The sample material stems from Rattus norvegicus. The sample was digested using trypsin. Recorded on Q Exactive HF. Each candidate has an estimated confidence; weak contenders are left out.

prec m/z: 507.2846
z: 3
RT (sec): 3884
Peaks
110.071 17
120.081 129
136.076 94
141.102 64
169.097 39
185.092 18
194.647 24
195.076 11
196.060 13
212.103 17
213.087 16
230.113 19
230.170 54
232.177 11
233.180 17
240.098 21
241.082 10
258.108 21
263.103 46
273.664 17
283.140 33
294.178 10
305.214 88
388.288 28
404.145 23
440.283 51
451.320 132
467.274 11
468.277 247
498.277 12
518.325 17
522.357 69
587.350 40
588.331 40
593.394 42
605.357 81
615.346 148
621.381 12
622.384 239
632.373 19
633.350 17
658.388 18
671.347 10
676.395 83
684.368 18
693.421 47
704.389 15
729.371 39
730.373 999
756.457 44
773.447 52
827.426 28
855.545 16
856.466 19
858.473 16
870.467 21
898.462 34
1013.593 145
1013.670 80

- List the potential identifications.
  [TMTpro]-YFDPANGK[TMTpro], firm

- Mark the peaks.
  120.081 = F immonium | 136.076 = Y immonium | 141.102 = int PA-CO | 169.097 = int PA | 185.092 = int DP-CO | 213.087 = int DP | 263.103 = int FD | 283.140 = int PAN | 305.214 = tag ion | 440.283 = a1 | 451.320 = y1 | 468.277 = b1 | 587.350 = a2 | 605.357 = y3-NH3 | 615.346 = b2 | 622.384 = y3 | 676.395 = y4-NH3 | 693.421 = y4 | 730.373 = b3 | 773.447 = y5-NH3 | 827.426 = b4 | 870.467 = a5 | 898.462 = b5